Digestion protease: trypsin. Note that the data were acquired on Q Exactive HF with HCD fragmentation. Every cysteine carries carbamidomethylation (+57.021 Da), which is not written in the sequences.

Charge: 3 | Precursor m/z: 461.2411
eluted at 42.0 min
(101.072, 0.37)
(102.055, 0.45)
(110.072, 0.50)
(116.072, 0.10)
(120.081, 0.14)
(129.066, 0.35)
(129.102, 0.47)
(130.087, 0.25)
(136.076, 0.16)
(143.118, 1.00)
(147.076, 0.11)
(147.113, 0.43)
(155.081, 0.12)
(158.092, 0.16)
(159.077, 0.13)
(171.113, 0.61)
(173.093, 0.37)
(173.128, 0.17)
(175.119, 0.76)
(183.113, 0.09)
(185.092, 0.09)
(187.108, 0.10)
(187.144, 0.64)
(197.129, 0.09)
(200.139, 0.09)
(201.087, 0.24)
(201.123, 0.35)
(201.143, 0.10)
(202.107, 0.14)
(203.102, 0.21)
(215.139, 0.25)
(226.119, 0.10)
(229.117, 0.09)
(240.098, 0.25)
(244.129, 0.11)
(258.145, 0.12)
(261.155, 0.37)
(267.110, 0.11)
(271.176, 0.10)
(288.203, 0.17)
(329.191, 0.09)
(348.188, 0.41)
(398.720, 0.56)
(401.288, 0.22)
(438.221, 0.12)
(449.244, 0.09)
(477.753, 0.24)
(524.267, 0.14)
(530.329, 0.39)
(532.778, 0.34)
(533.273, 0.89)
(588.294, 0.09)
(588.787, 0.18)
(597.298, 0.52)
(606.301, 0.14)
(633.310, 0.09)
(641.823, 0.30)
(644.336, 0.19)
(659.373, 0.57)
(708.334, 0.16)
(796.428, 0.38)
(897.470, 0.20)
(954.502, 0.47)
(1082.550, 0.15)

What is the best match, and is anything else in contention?
VAEQGTHEELLR (prob. 0.99)

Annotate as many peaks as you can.
101.07: Imm-Q; 102.06: Imm-E; 110.07: Imm-H; 143.12: a2; 158.09: y1-NH3; 159.08: internal GT; 171.11: b2; 173.09: internal AE-CO; 175.12: y1; 201.09: internal AE; 267.11: internal HE; 271.18: y2-NH3; 288.20: y2; 398.72: y6^2+; 401.29: y3; 449.24: y7^2+; 477.75: y8^2+; 530.33: y4; 532.78: y9-H2O^2+; 533.27: y9-NH3^2+; 597.30: y10-H2O^2+; 606.30: y10^2+; 633.31: y11-NH3^2+; 641.82: y11^2+; 659.37: y5; 796.43: y6; 897.47: y7; 954.50: y8; 1082.55: y9

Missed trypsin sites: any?
Missed cleavages: none.